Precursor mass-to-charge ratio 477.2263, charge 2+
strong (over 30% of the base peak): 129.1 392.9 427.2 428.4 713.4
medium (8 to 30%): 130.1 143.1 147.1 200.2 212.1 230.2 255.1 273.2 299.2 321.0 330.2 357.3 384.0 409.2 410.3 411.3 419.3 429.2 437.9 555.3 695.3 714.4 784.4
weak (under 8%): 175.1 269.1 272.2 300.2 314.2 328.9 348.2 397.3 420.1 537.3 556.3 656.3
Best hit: AAGTKPGS[+79.9663]GK
Conf.: highly likely
Runners-up: AAGT[+79.9663]KPGSGK [less likely]
Mods: phosphorylation on S8
Precursor error: +0.1 ppm
Explained intensity: 60%
Bond coverage: 3 of 9
Protein match: Nucleolar and coiled-body phosphoprotein 1 (Nolc1, E9Q5C9)
Fragment annotation, taking the likeliest candidate:
y1-H2O 129.1
b2 143.1
y1 147.1
b3 200.2
y3-H3PO4 or a4 273.2
y7-H3PO4^2 328.9
y4-H3PO4 330.2
y8-H3PO4^2 357.3
y9-H3PO4^2 392.9
y8-H2O^2 397.3
y5-H3PO4 427.2
y6-H3PO4 555.3
y6-H3PO4+i 556.3
y7-H3PO4 656.3
y8-H3PO4 713.4
y8-H3PO4+i 714.4
y9-H3PO4 784.4

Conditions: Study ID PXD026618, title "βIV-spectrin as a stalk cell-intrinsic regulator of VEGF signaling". The sample originates from Mus musculus. Experimental condition: material: endothelial cells; extract: phosphopeptide enrichment, TiO2. Acquisition was done on Orbitrap Fusion Lumos. Expect fragment mass errors of up to 0.5 m/z.